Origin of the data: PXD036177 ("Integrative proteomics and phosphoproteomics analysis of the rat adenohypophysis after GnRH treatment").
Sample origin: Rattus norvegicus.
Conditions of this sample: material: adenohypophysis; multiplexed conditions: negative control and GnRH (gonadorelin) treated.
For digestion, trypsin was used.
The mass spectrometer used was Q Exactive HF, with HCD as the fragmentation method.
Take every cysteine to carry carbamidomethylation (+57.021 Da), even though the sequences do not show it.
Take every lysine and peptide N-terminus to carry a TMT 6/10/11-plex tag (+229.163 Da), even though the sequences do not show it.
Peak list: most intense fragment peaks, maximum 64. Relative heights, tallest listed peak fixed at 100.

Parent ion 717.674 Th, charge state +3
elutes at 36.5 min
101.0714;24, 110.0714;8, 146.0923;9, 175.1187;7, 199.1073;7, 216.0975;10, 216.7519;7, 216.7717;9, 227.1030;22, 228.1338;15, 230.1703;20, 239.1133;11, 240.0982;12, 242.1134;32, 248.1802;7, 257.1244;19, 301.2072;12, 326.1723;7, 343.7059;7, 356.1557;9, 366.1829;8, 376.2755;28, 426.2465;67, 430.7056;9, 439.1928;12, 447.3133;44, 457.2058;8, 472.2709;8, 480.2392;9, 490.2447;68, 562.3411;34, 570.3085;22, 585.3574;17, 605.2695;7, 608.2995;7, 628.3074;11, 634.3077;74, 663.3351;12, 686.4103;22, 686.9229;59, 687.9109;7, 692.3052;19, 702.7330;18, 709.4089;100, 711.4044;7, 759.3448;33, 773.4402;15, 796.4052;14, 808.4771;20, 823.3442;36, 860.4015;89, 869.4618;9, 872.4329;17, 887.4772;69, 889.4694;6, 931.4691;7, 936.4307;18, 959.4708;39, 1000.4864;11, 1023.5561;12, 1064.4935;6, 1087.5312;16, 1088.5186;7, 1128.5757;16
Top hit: AM[Oxidation]ADPEVQQIMSDPAM[Oxidation]R
Estimated probability: 99%
Other possibilities: none close
Formula: C85[13C]4H148N23[15N]O31S3; Monoisotopic mass: 2150.0009 Da; Matched intensity: 45%; Source protein: Stress-induced-phosphoprotein 1 (Stip1, O35814); Residues: 489-505; Neutral mass: 2150.000 Da; Residues the ladder does not order: M2-D4, P5-E6, P14-M16
Fragment matches: b6 860.4015; b4 634.3077; y4 490.2447; y4-CH4SO 426.2465; b7 959.4708; y7 823.3442; y7-CH4SO 759.3448; immonium Q 101.0714; b4-CH4SO 570.3085; whole tag 230.1703; y6 692.3052; y8 936.4307; y8-CH4SO 872.4329; b8 1087.5312; b6-CH4SO 796.4052; b1 301.2072; y6-CH4SO 628.3074; y9-CH4SO 1000.4864; y5 605.2695; y1 175.1187; internal PEV 326.1723; y9 1064.4935